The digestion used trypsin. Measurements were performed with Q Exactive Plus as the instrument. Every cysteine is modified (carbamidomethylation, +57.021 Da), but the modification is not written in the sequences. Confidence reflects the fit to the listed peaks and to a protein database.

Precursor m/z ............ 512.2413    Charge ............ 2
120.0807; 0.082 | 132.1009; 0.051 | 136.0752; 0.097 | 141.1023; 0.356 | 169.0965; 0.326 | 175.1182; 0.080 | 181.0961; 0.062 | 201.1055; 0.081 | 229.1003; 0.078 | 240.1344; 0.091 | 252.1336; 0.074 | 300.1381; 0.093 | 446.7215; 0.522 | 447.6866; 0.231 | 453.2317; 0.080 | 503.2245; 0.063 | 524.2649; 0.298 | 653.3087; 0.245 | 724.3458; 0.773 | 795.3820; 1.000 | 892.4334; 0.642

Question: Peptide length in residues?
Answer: A total of 9 residues.

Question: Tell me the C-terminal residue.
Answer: R, that is, arginine.

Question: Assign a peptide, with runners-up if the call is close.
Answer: MPAAEAFMR (confidence 0.99)

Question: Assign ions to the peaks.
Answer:
- 120.0807: imm F
- 141.1023: internal PA-CO
- 169.0965: internal PA
- 175.1182: y1
- 201.1055: a2
- 229.1003: b2
- 240.1344: internal PAA
- 300.1381: b3
- 446.7215: y8++
- 453.2317: y3
- 524.2649: y4
- 653.3087: y5
- 724.3458: y6
- 795.3820: y7
- 892.4334: y8

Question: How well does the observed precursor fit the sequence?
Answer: Theoretical m/z = 512.2412, thus error = +0.3 ppm.

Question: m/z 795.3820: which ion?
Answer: m/z 795.3820: y7, the last 7 residues (AAEAFMR), charge 1+.

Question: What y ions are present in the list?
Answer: y1, y3, y4, y5, y6, y7 and y8.

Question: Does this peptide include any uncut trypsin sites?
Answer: Missed sites: 0.